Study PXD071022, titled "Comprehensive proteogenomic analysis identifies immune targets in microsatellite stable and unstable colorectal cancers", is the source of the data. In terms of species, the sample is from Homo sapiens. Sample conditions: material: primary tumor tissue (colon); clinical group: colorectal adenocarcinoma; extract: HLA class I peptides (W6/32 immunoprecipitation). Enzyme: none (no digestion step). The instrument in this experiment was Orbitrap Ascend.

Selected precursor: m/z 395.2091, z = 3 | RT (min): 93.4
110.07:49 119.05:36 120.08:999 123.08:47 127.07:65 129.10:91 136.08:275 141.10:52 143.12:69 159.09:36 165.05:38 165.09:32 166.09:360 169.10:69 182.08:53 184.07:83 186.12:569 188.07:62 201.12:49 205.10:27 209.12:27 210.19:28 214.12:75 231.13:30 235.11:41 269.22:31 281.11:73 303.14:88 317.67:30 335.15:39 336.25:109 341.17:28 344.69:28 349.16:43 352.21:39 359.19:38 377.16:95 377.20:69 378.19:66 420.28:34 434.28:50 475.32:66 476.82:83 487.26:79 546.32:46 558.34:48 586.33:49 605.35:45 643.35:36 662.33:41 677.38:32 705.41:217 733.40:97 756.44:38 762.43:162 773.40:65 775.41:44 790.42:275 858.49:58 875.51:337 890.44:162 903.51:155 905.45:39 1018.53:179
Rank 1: KSRDVFGLDF (high)
Molecular formula: C54H82N14O16; Precursor error: +1.8 ppm; Protein: Leucine-zipper-like transcriptional regulator 1 (LZTR1, Q8N653); Residues: 360-369; Organism: Homo sapiens
Peak labels:
120.08	immonium F
166.09	y1
875.51	a8
790.42	b7
705.41	a6
1018.53	b9
762.43	a7
903.51	b8
733.40	b6
487.26	b4
281.11	y2
773.40	b7-NH3
586.33	b5
558.34	a5